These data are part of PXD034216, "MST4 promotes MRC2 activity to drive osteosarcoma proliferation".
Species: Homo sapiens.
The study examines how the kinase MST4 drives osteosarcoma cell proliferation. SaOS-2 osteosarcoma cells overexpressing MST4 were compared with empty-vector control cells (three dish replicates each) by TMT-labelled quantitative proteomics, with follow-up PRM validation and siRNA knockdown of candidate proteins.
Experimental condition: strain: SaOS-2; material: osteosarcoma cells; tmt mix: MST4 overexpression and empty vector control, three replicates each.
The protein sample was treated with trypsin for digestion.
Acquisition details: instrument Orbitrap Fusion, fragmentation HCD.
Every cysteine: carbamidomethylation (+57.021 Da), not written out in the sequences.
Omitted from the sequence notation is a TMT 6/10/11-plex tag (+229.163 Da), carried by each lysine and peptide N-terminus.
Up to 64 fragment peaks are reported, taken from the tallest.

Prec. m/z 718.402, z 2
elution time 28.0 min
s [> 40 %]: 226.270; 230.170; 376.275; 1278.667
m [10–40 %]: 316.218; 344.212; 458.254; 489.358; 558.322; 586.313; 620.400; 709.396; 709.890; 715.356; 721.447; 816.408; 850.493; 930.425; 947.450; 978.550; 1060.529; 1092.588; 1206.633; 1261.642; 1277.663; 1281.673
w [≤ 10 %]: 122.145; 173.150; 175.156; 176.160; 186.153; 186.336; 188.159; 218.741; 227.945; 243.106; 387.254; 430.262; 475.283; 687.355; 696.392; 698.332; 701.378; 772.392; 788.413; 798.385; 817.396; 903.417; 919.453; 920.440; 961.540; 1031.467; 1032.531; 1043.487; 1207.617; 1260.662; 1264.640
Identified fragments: 376.275 y1; 489.358 y2; 620.400 y3; 721.447 y4; 850.493 y5; 978.550 y6; 1092.588 y7; 344.212 b1; 458.254 b2; 586.313 b3; 715.356 b4; 816.408 b5; 947.450 b6; 1060.529 b7; 698.332 b4-NH3; 798.385 b5-H2O; 930.425 b6-NH3; 1043.487 b7-NH3; 316.218 a1; 430.262 a2; 558.322 a3; 788.413 a5; 919.453 a6; 1032.531 a7; 709.396 parent-H2O^2+; 709.890 parent-NH3^2+; 243.106 int(NQ); 230.170 cleaved tag
Rank 1: NNQETMIK
Confidence in the match: firm, 99%
Chemical formula: C55[13C]8H108N14[15N]2O19S
Monoisotopic mass: 1434.7906 Da
Intensity explained: 65%
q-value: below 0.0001
Protein match: Telomere-associated protein RIF1 (RIF1, Q5UIP0)
Protein positions: 1251-1258
Order not fixed by the main ion series: none